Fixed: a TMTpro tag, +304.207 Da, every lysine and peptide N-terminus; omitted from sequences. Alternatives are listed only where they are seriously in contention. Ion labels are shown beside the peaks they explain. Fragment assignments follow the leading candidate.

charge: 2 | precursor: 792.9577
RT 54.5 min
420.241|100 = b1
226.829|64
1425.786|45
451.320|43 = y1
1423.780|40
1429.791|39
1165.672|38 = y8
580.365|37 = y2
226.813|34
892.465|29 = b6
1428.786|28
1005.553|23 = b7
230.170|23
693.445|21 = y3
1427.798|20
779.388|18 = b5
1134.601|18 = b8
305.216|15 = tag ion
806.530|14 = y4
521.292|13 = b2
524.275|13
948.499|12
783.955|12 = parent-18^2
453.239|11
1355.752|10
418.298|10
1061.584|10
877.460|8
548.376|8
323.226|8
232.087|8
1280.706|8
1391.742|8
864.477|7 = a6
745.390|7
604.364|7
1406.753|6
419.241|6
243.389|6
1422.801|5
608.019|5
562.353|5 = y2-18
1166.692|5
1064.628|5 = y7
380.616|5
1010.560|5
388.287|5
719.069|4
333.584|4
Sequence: N(deam)TSGNLIEK 0.99
Mods: deamidation on N1 | Chemical formula: C56[13C]14H119N13[15N]4O23 | Calculated mass: 1583.9016 Da | Precursor error: -0.5 ppm | Backbone bonds with an ion: 6 of 8 | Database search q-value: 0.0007 | Observed mass: 1583.901 Da

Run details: The peptides result from digestion with trypsin. Measured on Orbitrap Fusion Lumos.